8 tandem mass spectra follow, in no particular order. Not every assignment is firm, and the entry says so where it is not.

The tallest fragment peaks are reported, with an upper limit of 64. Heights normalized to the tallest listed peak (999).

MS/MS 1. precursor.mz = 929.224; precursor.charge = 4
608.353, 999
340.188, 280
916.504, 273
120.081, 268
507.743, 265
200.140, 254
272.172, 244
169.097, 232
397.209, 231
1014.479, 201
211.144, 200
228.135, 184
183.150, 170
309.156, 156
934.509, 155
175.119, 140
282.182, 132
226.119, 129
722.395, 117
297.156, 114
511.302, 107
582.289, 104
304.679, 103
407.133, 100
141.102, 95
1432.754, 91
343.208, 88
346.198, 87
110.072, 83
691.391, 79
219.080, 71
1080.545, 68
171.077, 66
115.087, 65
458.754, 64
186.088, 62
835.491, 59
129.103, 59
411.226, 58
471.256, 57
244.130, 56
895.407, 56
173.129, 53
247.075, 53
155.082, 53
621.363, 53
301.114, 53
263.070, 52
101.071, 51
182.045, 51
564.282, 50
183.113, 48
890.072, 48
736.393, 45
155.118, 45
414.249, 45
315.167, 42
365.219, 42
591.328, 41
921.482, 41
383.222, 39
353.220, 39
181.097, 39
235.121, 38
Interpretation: NLSLGQQHTTPALAPLEPALDGQFSLPQT[+79.9663]PPAAPR, probability 0.90
Calculated monoisotopic mass: 3712.8614 Da | Matched intensity: 79% | Taxon: Neurospora crassa | Order taken from the database: N1-L2, L4-T10, P11-A14, P15-S25, P27-T29
Interpreted peaks: 101.071: imm Q | 110.072: imm H | 120.081: imm F | 141.102: internal PA-28 | 169.097: internal PA | 175.119: y1 | 183.150: internal PL-28 | 186.088: internal GQ | 200.140: a2 | 211.144: internal PL | 226.119: internal PQ | 228.135: b2 | 272.172: y2 | 282.182: internal PAL | 297.156: b3-18 | 301.114: internal DGQ | 304.679: y6^2 | 315.167: b3 | 340.188: internal PLE | 343.208: y3 | 346.198: y7-98^2 | 353.220: internal PALA | 397.209: internal PALD | 407.133: internal PQT[+79.9663] | 411.226: b4-17 | 414.249: y4 | 458.754: y9-98^2 | 507.743: y9^2 | 511.302: y5 | 564.282: y10^2 | 582.289: internal PALDGQ | 591.328: y6-17 | 608.353: y6 | 621.363: internal PLEPAL | 691.391: y7-98 | 916.504: y9-98 | 1014.479: y9 | 1080.545: b10 | 1432.754: b14

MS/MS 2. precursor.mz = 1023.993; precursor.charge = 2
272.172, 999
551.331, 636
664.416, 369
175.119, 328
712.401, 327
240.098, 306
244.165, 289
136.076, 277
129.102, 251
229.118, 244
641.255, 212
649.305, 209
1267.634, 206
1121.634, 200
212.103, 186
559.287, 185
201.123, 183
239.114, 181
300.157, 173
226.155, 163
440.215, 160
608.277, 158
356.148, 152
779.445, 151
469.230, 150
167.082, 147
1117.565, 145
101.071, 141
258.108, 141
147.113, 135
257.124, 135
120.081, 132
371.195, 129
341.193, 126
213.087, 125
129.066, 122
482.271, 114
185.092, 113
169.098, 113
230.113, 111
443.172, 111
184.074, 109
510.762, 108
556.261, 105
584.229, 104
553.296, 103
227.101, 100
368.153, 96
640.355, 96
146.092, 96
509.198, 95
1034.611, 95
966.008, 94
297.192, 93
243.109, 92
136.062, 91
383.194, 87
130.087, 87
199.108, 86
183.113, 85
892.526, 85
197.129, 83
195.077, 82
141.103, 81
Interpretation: QQETGGGAVSAAIDIPLS[+79.9663]PR, probability 0.99
Calculated monoisotopic mass: 2045.9783 Da | Matched intensity: 53% | Taxon: Neurospora crassa | Order taken from the database: E3-I15, P16-S18
Interpreted peaks: 101.071: a1 | 129.066: internal GA | 175.119: y1 | 201.123: internal ID-28 | 212.103: internal SAA-18 | 229.118: internal ID | 230.113: internal SAA | 239.114: b2-18 | 240.098: b2-17 | 243.109: internal GGGA | 257.124: b2 | 258.108: internal QE | 272.172: y2 | 300.157: internal AID | 341.193: y3-98 | 368.153: b3-18 | 371.195: internal AAID | 551.331: y5-98 | 584.229: b6-17 | 641.255: b7-17 | 649.305: y5 | 664.416: y6-98 | 779.445: y7-98 | 892.526: y8-98 | 1034.611: y10-98 | 1121.634: y11-98

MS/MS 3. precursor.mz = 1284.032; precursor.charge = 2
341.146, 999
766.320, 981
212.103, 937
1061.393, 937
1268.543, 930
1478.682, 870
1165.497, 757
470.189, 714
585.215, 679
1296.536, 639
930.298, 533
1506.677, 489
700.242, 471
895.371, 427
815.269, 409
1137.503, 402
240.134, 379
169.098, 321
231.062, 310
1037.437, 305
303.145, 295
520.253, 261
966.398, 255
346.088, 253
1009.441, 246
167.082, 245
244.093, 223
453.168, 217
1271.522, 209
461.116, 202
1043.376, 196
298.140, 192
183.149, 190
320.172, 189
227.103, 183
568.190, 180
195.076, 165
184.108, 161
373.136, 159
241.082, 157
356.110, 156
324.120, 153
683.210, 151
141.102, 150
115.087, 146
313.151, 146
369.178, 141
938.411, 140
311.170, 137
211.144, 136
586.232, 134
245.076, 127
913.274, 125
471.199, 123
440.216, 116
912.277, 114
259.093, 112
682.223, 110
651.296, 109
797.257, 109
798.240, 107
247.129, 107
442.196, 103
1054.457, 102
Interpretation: YRAEMDEAAQMPLPNEEDDDDL, probability 0.99
Calculated monoisotopic mass: 2566.0476 Da | Matched intensity: 62% | Taxon: Neurospora crassa | Order taken from the database: Y1-R2, A3-E4, P12-L13, P14-D20, D21-L22
Interpreted peaks: 247.129: y2 | 303.145: b2-17 | 320.172: b2 | 341.146: internal PNE | 346.088: internal DDD | 373.136: internal NEE | 461.116: internal DDDD | 470.189: internal PNEE | 520.253: b4 | 585.215: internal PNEED | 651.296: b5 | 700.242: internal PNEEDD | 766.320: b6 | 895.371: b7 | 938.411: a8 | 966.398: b8 | 1009.441: a9 | 1037.437: b9 | 1043.376: y9-18 | 1061.393: y9 | 1137.503: a10 | 1165.497: b10 | 1268.543: a11 | 1271.522: y11 | 1296.536: b11 | 1478.682: a13 | 1506.677: b13

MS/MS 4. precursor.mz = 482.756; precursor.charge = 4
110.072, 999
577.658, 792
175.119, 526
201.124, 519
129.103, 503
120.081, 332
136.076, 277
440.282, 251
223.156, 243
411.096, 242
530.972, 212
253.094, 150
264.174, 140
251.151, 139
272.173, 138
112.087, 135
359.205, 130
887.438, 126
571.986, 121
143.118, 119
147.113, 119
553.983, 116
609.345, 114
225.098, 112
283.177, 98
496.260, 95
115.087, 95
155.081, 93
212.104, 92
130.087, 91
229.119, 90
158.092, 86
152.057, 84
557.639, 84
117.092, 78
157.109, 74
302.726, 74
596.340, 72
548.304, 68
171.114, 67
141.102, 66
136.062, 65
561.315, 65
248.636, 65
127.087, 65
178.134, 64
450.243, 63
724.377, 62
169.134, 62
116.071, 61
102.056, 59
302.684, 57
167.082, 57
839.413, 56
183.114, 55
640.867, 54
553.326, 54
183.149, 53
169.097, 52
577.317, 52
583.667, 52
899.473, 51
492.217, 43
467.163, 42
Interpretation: VAS[+79.9663]PGRKPRPPSMAQLR, probability 0.90
Calculated monoisotopic mass: 1926.9975 Da | Matched intensity: 15% | Taxon: Neurospora crassa | Order taken from the database: V1-A2, P4-R6, K7-R9, P10-L16
Interpreted peaks: 112.087: imm R-17 | 143.118: a2 | 157.109: y1-18 | 158.092: y1-17 | 171.114: b2 | 175.119: y1 | 450.243: y8^2 | 530.972: y14^3 | 640.867: y11^2 | 899.473: y8

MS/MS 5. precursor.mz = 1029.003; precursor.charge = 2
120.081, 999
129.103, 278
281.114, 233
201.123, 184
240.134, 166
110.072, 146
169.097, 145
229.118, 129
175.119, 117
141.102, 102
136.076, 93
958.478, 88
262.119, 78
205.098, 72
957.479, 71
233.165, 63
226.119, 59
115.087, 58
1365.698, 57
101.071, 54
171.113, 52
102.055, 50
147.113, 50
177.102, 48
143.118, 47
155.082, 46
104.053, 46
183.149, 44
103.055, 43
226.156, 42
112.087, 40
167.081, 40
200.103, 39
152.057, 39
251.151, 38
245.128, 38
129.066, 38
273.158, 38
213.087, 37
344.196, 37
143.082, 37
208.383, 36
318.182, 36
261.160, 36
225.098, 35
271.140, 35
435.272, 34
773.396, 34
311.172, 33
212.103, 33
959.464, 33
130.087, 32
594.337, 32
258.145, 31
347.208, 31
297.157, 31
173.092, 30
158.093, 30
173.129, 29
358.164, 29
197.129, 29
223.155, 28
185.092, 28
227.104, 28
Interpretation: KSHLQPQLS[+79.9663]PSSHDFLR, probability 0.90
Calculated monoisotopic mass: 2055.9891 Da | Matched intensity: 33% | Taxon: Neurospora crassa | Order taken from the database: K1-Q5, P6-S9, P10-D14, F15-L16
Interpreted peaks: 101.071: imm Q | 110.072: imm H | 112.087: imm R-17 | 120.081: imm F | 158.093: y1-17 | 175.119: y1 | 435.272: y3 | 594.337: b5 | 958.478: y8 | 1365.698: y12-98

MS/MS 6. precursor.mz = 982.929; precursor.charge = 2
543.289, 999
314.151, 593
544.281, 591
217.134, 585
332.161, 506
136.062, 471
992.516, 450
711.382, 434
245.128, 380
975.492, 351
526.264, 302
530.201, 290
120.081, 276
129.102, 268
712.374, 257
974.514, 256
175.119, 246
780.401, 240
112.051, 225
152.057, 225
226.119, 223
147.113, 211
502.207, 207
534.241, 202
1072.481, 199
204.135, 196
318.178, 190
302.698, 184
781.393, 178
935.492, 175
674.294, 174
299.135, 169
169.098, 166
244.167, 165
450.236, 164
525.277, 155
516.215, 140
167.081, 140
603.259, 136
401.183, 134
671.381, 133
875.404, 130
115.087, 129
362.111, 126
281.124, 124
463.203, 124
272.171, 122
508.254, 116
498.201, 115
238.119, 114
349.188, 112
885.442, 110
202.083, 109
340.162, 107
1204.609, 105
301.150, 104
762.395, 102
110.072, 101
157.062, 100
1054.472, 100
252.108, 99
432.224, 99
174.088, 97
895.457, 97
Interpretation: NSPFSMAS[+79.9663]APPSPAPQNGK, probability 0.85; alternatively NSPFS[+79.9663]MASAPPSPAPQNGK, probability 0.05
Calculated monoisotopic mass: 1963.8499 Da | Matched intensity: 48% | Taxon: Neurospora crassa | Order taken from the database: N1-S2, F4-A9, P11-S12, P13-A14, P15-Q16
Interpreted peaks (top candidate): 120.081: imm F | 129.102: y1-18 | 147.113: y1 | 174.088: a2 | 202.083: b2 | 204.135: y2 | 281.124: b3-18 | 299.135: b3 | 301.150: y3-17 | 314.151: internal SPF-18 | 318.178: y3 | 332.161: internal SPF | 340.162: internal PQN | 450.236: internal PPSPA | 463.203: internal PFSM | 508.254: internal PAPQN | 516.215: b5-17 | 526.264: y5-17 | 534.241: internal PFSMA | 543.289: y5 | 711.382: y7 | 780.401: y8-18 | 895.457: y9 | 974.514: y10-18 | 975.492: y10-17 | 992.516: y10

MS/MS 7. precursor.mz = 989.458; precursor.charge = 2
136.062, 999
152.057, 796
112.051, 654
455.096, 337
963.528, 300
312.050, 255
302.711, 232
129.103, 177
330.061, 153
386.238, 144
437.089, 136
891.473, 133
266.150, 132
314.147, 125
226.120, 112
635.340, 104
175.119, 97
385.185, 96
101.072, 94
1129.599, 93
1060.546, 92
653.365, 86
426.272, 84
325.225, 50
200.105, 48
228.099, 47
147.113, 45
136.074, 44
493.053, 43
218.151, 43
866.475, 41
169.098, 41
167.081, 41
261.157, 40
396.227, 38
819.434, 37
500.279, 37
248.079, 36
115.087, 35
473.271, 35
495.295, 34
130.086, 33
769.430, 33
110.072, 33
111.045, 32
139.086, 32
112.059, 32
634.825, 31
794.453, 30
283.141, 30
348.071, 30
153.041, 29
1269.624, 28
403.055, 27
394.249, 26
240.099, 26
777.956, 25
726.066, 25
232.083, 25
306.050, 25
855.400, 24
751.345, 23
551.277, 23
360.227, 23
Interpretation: S[+79.9663]ASPVKTPS[+79.9663]PPPAQSPAAK, probability 0.55; alternatively SASPVKT[+79.9663]PS[+79.9663]PPPAQSPAAK, probability 0.20; alternatively SAS[+79.9663]PVKTPS[+79.9663]PPPAQSPAAK, probability 0.10
Taxon: Neurospora crassa
Interpreted peaks (top candidate): 101.072: imm Q | 129.103: y1-18 | 130.086: y1-17 | 147.113: y1 | 218.151: y2 | 228.099: b3-98 | 386.238: y4 | 473.271: y5 | 653.365: b7-98 | 751.345: b7 | 769.430: y8 | 866.475: y9 | 963.528: y10 | 1129.599: y12-98

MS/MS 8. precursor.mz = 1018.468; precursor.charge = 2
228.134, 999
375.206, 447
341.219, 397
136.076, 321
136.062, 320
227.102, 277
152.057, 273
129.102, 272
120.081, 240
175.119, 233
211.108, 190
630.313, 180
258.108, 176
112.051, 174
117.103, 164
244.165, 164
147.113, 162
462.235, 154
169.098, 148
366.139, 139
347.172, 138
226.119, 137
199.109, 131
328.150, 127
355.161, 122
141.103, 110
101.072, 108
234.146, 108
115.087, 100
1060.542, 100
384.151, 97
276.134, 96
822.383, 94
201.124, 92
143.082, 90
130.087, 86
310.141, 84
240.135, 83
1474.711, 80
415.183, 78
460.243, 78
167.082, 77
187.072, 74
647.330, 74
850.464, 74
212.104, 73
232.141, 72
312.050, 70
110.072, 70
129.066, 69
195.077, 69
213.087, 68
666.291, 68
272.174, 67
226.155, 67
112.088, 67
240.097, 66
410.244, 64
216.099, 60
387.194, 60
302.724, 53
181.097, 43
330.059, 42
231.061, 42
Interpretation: VQFAPETSPAADGVASS[+79.9663]PPK, probability 0.85
Calculated monoisotopic mass: 2034.9300 Da | Matched intensity: 46% | Taxon: Neurospora crassa | Order taken from the database: V1-Q2, A4-D12, G13-V14, A15-S17
Interpreted peaks: 101.072: imm Q | 120.081: imm F | 129.102: y1-18 | 130.087: y1-17 | 147.113: y1 | 211.108: b2-17 | 226.155: y2-18 | 228.134: b2 | 240.135: internal PAA | 244.165: y2 | 258.108: internal AAD | 310.141: internal PET-18 | 328.150: internal PET | 341.219: y3 | 347.172: internal QFA | 355.161: internal PAAD | 375.206: b3 | 410.244: y4-98 | 415.183: internal PETS | 666.291: y6 | 822.383: y8

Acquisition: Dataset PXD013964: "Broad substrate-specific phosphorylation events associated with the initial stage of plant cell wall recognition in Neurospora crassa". The sample was taken from Neurospora crassa. Cleaved with trypsin. Instrument for these spectra: Q Exactive.